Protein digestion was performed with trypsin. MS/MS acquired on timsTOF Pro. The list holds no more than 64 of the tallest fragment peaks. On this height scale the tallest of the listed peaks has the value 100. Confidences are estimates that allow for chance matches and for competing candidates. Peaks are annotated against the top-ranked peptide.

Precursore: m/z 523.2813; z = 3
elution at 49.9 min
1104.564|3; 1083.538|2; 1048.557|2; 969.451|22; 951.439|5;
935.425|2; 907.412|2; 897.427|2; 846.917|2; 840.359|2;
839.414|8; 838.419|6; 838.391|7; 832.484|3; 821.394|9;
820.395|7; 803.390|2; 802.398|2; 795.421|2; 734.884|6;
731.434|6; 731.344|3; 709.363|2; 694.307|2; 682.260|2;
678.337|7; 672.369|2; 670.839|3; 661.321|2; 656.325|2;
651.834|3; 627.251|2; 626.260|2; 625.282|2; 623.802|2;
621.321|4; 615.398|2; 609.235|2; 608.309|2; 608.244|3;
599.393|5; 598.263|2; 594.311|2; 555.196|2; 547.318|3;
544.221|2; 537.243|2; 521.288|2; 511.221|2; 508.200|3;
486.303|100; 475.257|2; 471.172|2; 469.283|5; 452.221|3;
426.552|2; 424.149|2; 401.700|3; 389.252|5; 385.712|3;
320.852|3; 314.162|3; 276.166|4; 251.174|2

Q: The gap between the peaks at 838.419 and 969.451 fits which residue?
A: A difference of 131.032 is observed; it matches methionine (M), residue mass 131.040.

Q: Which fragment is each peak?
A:
276.166	y2
389.252	y3
486.303	y4
599.393	y5
1104.564	y10
621.321	y11 2+
678.337	y13 2+
734.884	y14 2+
521.288	b6
838.419	b9
969.451	b10
469.283	y4-NH3
820.395	b9-H2O
951.439	b10-H2O

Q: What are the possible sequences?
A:
- VIGGHGDTTMIPLTR - high